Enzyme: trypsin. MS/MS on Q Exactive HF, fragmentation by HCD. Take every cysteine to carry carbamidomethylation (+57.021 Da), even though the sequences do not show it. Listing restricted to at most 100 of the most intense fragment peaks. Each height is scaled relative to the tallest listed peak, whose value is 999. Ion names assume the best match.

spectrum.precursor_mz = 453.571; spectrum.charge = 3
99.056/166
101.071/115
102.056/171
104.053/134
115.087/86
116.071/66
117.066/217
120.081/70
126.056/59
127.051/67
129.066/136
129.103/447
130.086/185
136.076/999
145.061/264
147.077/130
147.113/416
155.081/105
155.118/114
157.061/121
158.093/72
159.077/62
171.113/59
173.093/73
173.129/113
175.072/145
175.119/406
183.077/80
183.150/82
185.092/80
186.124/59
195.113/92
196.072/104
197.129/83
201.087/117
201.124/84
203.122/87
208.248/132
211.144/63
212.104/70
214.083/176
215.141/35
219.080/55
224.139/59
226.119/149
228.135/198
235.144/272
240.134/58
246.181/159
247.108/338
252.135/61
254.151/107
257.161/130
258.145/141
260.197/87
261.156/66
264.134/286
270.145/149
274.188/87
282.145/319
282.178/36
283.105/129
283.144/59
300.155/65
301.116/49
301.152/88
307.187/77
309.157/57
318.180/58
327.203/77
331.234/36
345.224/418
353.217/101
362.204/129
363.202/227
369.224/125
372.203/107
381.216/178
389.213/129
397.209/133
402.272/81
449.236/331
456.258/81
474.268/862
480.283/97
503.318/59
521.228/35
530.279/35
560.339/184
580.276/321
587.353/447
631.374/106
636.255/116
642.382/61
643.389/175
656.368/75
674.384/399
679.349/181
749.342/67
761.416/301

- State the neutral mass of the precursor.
  By the relation M = (m/z − 1.00728) × 3, M is 1357.691 Da.

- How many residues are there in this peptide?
  Number of residues: 13.

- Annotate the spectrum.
  immonium Q at 101.07, a1 at 102.06, immonium M at 104.05, y1-H2O at 129.10, y1-NH3 at 130.09, y1 at 147.11, a2 at 173.09, b2-H2O at 183.08, b2 at 201.09, y2-H2O at 257.16, y2-NH3 at 258.15, b3-H2O at 282.15, b3 at 300.16, y3 at 362.20, int(VPPS) at 381.22, b4 at 397.21, y4 at 449.24, int(PPSVV) at 480.28, y10²⁺ at 530.28, y5 at 580.28, y6 at 679.35, b8-H2O at 761.42

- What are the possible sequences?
  EAVPPSVVMSSQK (almost certain)

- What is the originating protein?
  NADH dehydrogenase [ubiquinone] 1 alpha subcomplex subunit 7 (A0ABI8ASK4), residues 62 to 74 (other genes whose proteins hold it: 2).